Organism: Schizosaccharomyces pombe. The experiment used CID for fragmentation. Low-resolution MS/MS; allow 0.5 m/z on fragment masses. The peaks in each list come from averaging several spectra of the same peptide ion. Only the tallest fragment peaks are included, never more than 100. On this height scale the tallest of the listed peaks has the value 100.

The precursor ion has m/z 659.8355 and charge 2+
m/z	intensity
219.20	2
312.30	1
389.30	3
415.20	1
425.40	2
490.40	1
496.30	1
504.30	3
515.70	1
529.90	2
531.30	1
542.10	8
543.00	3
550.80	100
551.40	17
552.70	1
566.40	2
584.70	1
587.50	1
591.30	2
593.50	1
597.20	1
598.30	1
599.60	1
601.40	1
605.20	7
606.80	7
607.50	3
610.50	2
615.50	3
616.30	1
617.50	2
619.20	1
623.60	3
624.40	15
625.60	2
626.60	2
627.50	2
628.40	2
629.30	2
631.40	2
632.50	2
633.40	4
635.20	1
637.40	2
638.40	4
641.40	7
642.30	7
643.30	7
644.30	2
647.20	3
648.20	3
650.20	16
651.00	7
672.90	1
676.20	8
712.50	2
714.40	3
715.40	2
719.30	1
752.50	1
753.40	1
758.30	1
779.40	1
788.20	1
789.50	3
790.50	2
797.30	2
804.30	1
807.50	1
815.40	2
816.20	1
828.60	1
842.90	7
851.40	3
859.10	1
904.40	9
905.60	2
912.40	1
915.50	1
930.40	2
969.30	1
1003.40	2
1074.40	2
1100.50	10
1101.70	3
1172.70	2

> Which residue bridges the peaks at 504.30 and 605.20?
Taking the difference yields 100.90, in agreement with threonine (T), residue mass 101.05.

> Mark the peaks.
389.30,y3 +NQK
504.30,y4 +D
605.20,y5 +T
676.20,y6 +A
789.50,y7 +I
904.40,y8 +D
1100.50,y10 +PV
550.80,y10++
624.40,y11++ +F
714.40,b7
815.40,b8 +T
542.10,y10-H2O++ or y10-NH3++
715.40,b7 iso1
790.50,y7 iso1
905.60,y8 iso1
1101.70,y10 iso1

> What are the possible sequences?
AFPVDIATDNQK [99%]

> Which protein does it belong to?
ATP-dependent RNA helicase dbp10 (dbp10, Q09719), residues 18 to 29.

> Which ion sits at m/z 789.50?
That's y7 at m/z 789.50, in other words the last 7 residues (IATDNQK), charge 1+.